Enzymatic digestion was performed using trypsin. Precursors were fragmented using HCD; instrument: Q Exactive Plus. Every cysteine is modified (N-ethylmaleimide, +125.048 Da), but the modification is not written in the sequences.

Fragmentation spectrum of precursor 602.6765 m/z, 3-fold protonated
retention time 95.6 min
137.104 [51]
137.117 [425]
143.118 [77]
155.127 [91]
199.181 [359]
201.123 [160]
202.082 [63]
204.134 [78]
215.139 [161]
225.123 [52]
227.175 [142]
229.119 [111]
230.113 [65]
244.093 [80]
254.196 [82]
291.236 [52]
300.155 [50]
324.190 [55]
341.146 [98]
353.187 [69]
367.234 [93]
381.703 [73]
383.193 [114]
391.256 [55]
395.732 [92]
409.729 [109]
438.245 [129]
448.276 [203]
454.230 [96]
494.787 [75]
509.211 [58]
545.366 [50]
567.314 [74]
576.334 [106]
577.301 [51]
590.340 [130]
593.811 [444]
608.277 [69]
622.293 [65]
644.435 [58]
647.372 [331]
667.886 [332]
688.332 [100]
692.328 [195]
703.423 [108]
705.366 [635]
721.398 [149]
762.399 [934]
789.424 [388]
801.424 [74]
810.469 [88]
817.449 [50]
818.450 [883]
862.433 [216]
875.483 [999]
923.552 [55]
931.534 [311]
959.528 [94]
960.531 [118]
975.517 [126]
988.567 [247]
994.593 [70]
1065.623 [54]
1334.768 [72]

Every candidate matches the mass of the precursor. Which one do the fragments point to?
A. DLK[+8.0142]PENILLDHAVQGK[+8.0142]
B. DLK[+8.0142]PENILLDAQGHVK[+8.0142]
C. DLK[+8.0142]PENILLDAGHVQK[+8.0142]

The answer is B, DLK[+8.0142]PENILLDAQGHVK[+8.0142].

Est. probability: 99%
Ion assignments:
y1-H2O 137.117
y1 155.127
IL-CO internal 199.181
a2 201.123
IL internal 227.175
b2 229.119
EN internal 244.093
y2 254.196
LDA internal 300.155
y6++ 324.190
PEN internal 341.146
b6++ 353.187
y7++ 381.703
y3 391.256
b7++ 409.729
y8++ 438.245
y4 448.276
PENI internal 454.230
y9++ 494.787
PENIL internal 567.314
y5 576.334
y6 647.372
b6 705.366
y13++ 721.398
y7 762.399
b7-NH3 801.424
b15-H2O++ 817.449
b7 818.450
y8 875.483
b8 931.534
y9 988.567